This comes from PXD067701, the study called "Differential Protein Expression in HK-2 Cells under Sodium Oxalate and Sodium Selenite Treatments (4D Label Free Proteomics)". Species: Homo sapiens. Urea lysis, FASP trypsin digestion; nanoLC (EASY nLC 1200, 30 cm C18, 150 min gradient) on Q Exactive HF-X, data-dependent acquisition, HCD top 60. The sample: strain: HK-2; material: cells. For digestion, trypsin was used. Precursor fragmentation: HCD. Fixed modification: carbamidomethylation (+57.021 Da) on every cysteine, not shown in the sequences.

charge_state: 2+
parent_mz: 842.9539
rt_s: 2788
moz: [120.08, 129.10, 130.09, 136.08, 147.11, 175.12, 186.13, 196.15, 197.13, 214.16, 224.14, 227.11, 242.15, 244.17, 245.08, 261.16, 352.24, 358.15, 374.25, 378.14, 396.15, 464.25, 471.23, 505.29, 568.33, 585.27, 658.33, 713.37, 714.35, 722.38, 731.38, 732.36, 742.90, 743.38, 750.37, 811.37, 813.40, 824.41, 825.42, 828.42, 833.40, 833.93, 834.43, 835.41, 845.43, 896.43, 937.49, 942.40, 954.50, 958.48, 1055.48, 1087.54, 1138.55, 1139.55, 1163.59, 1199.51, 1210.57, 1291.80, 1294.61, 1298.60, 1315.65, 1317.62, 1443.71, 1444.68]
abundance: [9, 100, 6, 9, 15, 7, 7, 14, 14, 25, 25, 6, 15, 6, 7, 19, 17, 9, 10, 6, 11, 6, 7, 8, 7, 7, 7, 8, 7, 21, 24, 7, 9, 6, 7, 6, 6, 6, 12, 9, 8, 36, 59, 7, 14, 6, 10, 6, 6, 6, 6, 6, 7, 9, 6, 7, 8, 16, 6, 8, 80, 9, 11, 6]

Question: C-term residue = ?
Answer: Residue: lysine (K).

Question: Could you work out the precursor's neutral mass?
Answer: The value is 1683.893 Da, the product of (m/z − 1.00728) and 2.

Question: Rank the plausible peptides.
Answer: {"QLKPMEINPEMLNK": "99%"}

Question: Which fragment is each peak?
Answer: y(1)-H2O+ = 129.10, y(1)-NH3+ = 130.09, y(1)+ = 147.11, a(2)+ = 214.16, b(2)-H2O+ = 224.14, internal PE = 227.11, b(2)+ = 242.15, y(2)+ = 261.16, b(3)-H2O+ = 352.24, internal PME = 358.15, y(3)+ = 374.25, internal PMEI = 471.23, y(4)+ = 505.29, internal PMEIN = 585.27, y(11)++ = 658.33, y(6)-H2O+ = 713.37, y(6)-NH3+ = 714.35, y(12)++ = 722.38, y(6)+ = 731.38, parent-H2O++ = 833.93, parent-NH3++ = 834.43, y(7)+ = 845.43, b(8)-NH3+ = 937.49, b(8)+ = 954.50, y(9)+ = 1087.54, b(10)-NH3+ = 1163.59, b(11)-NH3+ = 1294.61, y(11)-NH3+ = 1298.60, y(11)+ = 1315.65, y(12)+ = 1443.71

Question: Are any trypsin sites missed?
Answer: There are none.